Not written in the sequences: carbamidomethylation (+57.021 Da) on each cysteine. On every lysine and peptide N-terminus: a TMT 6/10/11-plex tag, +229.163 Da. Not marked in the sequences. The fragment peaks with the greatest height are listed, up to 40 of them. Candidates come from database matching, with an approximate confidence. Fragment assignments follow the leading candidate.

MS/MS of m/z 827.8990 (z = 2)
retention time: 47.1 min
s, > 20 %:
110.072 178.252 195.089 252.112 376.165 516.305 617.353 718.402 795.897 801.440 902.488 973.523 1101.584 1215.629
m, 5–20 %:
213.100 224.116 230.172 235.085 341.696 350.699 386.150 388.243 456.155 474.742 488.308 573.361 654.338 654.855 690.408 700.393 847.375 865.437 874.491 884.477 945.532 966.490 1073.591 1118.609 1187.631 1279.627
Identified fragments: 110.07 (imm H), 230.17 (intact tag), 376.17 (y3+), 388.24 (b2+), 488.31 (a3+), 516.31 (b3+), 617.35 (b4+), 690.41 (a5+), 700.39 (b5-H2O+), 718.40 (b5+), 795.90 (prec-CH4SO++), 801.44 (b6-CH4SO+), 865.44 (b6+), 902.49 (b7-CH4SO+), 966.49 (b7+), 973.52 (b8-CH4SO+), 1101.58 (b9-CH4SO+), 1215.63 (b10-CH4SO+), 1279.63 (b10+)
Candidate: TGQTTM[Oxidation]TAQNHGY, probability 99%
Formula: C65[13C]4H108N19[15N]O25S
Explained intensity: 59%
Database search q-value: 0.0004
Species: Desulfitobacterium hafniense
Observed mass: 1653.783 Da
Cleavage: one end was not made by the enzyme
Residues whose order the peaks leave open: T1-G2, A8-N10, H11-Y13

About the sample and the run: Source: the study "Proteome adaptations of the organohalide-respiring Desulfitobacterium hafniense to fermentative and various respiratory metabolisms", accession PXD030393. Sample organism: Desulfitobacterium hafniense DCB-2. Conditions of this sample: strain: DCB-2; material: cells; extract: OFF-Gel peptide fraction; fraction: 10. Protease for the digest: trypsin. Instrument: Orbitrap Fusion Lumos (fragmentation by HCD).